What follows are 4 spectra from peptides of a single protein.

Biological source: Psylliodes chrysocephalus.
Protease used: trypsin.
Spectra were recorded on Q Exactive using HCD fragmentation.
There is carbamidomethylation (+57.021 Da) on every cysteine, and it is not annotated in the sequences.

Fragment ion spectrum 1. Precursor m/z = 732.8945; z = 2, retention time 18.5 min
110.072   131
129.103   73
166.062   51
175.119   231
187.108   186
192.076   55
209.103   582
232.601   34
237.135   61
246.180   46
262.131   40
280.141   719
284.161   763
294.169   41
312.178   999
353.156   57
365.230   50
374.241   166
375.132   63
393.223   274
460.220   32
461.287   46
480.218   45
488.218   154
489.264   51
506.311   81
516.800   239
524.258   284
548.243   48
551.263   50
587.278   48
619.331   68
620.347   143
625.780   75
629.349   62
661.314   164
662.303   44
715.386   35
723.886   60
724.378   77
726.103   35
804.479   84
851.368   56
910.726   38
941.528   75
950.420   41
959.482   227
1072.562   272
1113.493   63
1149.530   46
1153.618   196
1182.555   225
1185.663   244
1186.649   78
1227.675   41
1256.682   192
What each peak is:
110.07	immonium H
175.12	y1
209.10	b2
262.13	b3-H2O
280.14	b3
294.17	y2-H2O
312.18	y2
365.23	a4
393.22	b4
506.31	b5
524.26	y4
620.35	b6
661.31	y5
723.89	parent-H2O^2
724.38	parent-NH3^2
804.48	b8
941.53	b9
959.48	y8
1072.56	y9
1153.62	b11
1185.66	y10
1256.68	y11
Peptide call: AHALINIAHPDHR
Match confidence: 99%
Alternative assignments: none

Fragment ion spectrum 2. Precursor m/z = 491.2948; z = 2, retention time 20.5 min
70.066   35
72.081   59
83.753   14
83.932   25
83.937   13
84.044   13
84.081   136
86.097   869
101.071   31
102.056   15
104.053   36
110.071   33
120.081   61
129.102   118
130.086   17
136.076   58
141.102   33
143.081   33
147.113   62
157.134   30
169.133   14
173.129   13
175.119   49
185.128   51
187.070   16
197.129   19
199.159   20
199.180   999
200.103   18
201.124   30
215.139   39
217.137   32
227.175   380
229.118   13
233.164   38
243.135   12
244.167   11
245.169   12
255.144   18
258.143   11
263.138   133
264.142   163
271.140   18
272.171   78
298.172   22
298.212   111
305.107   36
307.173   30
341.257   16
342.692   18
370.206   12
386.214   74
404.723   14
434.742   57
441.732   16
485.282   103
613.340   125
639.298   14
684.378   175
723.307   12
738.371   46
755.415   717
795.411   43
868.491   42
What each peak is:
70.07	immonium P
72.08	immonium V
84.04	immonium Q-NH3
86.10	immonium L/I
101.07	immonium Q
143.08	internal-AA
157.13	internal-IA-CO
175.12	y1
185.13	internal-IA
199.18	a2
200.10	internal-AQ
227.18	b2
255.14	y2-NH3
271.14	internal-AAQ
272.17	y2
298.21	b3
307.17	y5^2
342.69	y6^2
370.21	internal-AAQV
386.21	y3
485.28	y4
613.34	y5
684.38	y6
755.42	y7
868.49	y8
Peptide call: IIAAQVNPR
Match confidence: 99%
Alternative assignments: none

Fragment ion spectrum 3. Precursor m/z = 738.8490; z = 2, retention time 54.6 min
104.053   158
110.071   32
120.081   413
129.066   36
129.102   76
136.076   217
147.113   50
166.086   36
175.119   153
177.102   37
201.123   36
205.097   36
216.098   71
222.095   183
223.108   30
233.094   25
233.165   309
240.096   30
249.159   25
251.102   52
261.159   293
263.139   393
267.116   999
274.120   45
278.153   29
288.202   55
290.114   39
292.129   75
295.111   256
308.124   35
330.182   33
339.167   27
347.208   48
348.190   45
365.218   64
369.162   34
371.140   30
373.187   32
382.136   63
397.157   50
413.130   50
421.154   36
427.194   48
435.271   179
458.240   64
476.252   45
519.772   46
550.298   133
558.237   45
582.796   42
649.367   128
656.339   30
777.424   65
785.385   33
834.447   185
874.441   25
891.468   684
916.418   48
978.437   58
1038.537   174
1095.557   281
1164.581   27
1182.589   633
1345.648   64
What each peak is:
104.05	immonium M
120.08	immonium F
136.08	immonium Y
175.12	y1
177.10	internal-GF-CO
205.10	internal-GF
223.11	internal-YS-CO
233.09	internal-YS-H2O
233.17	internal-FI-CO
251.10	internal-YS
261.16	internal-FI
267.12	a2
274.12	internal-SGF-H2O
288.20	y2
290.11	internal-YSG-H2O
292.13	internal-SGF
295.11	b2
308.12	internal-YSG
421.15	b4-H2O
435.27	y3
519.77	y9^2
550.30	y4
582.80	y11-H2O^2
649.37	y5
777.42	y6
834.45	y7
874.44	y8-NH3
891.47	y8
1038.54	y9
1095.56	y10
1164.58	y11-H2O
1182.59	y11
1345.65	y12
Peptide call: MYSGFGGQVDFIR
Match confidence: 99%
Alternative assignments: none

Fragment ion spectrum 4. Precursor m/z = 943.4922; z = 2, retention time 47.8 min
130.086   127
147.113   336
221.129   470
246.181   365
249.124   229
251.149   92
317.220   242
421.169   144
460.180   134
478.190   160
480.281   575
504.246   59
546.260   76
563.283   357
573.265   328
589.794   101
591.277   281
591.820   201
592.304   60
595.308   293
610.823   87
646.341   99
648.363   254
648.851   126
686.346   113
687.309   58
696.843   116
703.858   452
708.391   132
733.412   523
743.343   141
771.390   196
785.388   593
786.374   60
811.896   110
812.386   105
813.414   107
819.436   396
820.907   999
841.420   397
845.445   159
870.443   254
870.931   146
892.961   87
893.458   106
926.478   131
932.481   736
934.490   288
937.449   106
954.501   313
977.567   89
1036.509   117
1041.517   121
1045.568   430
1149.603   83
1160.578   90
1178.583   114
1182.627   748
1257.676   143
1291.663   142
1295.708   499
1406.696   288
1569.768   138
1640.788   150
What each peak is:
130.09	y1-NH3
147.11	y1
221.13	a2
246.18	y2
249.12	b2
251.15	internal-IH
317.22	y3
421.17	b4
460.18	b5-H2O
478.19	b5
480.28	y4
563.28	a6
573.27	b6-H2O
589.79	b11^2
591.28	b6
591.82	y10^2
595.31	y5
646.34	b12^2
648.36	y11^2
686.35	b7-H2O
703.86	b13^2
708.39	y6
733.41	y13^2
785.39	b14^2
811.90	b15-H2O^2
819.44	y15^2
820.91	b15^2
841.42	b8
845.45	y7
870.44	b16^2
892.96	y16^2
893.46	y16^2 iso1
932.48	y8
934.49	parent-H2O^2
954.50	b9
1045.57	y9
1160.58	b11-H2O
1178.58	b11
1182.63	y10
1291.66	b12
1295.71	y11
1406.70	b13
1569.77	b14
1640.79	b15
Peptide call: TFGDGIIHISHIDYAVK
Match confidence: 99%
Alternative assignments: none

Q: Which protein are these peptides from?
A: Acetyl-CoA hydrolase (PSYICH_LOCUS1176, A0A9P0CIF1).

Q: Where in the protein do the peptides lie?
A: IIAAQVNPR (188-196), TFGDGIIHISHIDYAVK (200-216), MYSGFGGQVDFIR (369-381), AHALINIAHPDHR (446-458).

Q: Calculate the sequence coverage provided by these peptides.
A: Of 475 residues, they cover 52 (11%).